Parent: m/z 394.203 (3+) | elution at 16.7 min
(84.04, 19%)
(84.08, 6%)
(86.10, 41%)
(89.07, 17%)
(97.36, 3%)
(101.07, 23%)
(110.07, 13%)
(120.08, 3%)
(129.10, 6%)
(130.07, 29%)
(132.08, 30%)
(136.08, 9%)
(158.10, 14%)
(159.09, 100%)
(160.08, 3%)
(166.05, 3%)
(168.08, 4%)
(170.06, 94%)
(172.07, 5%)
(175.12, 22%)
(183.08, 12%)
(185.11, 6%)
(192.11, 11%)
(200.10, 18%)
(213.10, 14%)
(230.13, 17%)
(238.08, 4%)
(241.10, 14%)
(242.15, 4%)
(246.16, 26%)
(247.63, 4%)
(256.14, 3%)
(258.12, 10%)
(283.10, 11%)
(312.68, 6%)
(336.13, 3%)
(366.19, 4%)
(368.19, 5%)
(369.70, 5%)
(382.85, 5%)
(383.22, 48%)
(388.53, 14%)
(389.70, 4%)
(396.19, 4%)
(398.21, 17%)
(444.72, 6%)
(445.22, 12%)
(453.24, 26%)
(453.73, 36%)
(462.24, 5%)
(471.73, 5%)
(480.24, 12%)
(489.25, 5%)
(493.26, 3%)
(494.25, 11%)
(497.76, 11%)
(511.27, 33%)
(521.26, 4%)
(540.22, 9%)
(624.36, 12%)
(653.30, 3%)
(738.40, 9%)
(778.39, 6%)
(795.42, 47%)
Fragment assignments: 84.04 imm(Q-NH3) | 86.10 imm(L/I) | 101.07 imm(Q) | 110.07 imm(H) | 159.09 imm(W) | 172.07 int GN | 175.12 y1 | 192.11 y3^2 | 200.10 int AQ | 230.13 a2 | 242.15 int LQ | 246.16 y2 | 247.63 y4-NH3^2 | 256.14 y4^2 | 258.12 b2 | 312.68 y5^2 | 366.19 y3-NH3 | 369.70 y6^2 | 383.22 y3 | 388.53 parent-NH3^3 | 389.70 y7-NH3^2 | 398.21 y7^2 | 453.73 y8-NH3^2 | 462.24 y8^2 | 489.25 y9-NH3^2 | 493.26 y4-H2O | 494.25 y4-NH3 | 497.76 y9^2 | 511.27 y4 | 540.22 b5-NH3 | 624.36 y5 | 653.30 b6-NH3 | 738.40 y6 | 778.39 y7-NH3 | 795.42 y7
Putative peptide: WAQGNLQHAR (almost certain)
Monoisotopic mass: 1179.5897 Da; Intensity explained: 63%; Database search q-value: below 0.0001; From protein: Glucans biosynthesis glucosyltransferase H (Pden_1315, A1B1M6); Protein positions: 392-401; Residues the ladder does not order: none

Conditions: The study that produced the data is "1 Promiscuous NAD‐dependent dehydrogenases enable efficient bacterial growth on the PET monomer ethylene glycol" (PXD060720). The origin of the sample is Paracoccus denitrificans SD1. Recorded for this sample: material: cells. Proteins were digested with trypsin. Instrument = Orbitrap Exploris 480; fragmentation = HCD.